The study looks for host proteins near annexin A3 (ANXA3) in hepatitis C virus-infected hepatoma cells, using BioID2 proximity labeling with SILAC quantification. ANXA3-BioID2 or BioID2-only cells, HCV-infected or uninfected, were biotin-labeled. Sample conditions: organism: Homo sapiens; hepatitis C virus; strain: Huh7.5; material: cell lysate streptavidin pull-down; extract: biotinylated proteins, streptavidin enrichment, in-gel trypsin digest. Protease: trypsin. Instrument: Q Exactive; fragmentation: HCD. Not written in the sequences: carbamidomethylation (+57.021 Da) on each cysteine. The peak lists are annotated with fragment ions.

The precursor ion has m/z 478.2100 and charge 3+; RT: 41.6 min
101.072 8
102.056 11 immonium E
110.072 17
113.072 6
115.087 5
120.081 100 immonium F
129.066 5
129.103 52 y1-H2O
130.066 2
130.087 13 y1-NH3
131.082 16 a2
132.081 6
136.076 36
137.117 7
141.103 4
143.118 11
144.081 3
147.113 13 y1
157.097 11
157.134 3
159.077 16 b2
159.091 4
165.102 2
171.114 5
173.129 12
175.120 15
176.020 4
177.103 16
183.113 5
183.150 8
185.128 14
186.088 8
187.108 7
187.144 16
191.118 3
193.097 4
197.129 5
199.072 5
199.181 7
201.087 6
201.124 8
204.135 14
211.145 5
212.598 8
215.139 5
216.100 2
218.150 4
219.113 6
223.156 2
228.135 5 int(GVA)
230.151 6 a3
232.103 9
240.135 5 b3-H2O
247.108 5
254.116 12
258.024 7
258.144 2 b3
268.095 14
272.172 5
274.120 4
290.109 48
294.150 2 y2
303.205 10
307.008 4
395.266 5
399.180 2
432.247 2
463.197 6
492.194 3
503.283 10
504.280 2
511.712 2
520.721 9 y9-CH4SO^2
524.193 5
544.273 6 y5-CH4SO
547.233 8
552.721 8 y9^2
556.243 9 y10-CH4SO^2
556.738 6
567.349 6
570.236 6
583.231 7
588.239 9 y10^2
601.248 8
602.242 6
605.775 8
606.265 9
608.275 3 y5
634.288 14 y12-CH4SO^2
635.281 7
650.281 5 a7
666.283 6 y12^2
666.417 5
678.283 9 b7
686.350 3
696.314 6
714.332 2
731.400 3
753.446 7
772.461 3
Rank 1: TGVAPDVFAENM(+15.99)K plus a calcium ion in place of two protons (+37.947 Da), site not determined
P(correct): 65%
Observed mass: 1431.608 Da